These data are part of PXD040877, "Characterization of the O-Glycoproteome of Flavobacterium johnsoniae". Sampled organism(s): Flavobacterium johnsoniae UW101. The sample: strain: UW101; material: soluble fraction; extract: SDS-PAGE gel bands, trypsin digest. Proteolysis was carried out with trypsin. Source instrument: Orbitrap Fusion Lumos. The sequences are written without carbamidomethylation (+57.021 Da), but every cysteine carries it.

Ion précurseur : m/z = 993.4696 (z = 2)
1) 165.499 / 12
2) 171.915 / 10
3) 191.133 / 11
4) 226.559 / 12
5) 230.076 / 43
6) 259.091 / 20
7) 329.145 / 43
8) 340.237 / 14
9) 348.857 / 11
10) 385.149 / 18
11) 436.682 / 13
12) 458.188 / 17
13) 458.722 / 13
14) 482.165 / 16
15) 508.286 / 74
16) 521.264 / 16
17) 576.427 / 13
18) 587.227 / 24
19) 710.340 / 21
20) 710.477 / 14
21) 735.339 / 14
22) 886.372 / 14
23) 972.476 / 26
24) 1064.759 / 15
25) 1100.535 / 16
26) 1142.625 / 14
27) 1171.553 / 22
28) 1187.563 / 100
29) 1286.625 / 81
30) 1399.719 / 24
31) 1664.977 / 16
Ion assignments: b2 230.076; int. EE 259.091; b3 329.145; b4 458.188; y4 508.286; b5 587.227; y6 710.340; y8 972.476; y9 1100.535; y10 1187.563; y11 1286.625; y12 1399.719
Rank 1: NDVEEIVSQYVSDFGTR[Dimethyl]
Estimated confidence: 0.85
Alternative assignments: other - 0.15
Modified residues: dimethylation on R17; Calculated monoisotopic mass: 1984.9378 Da; Precursor error: -6.6 ppm; Bond coverage: 10 of 16; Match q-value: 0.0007; Protein's organism: Flavobacterium johnsoniae; Stretches of unproven order: N1-D2, Y10-V11, S12-D13, F14-R17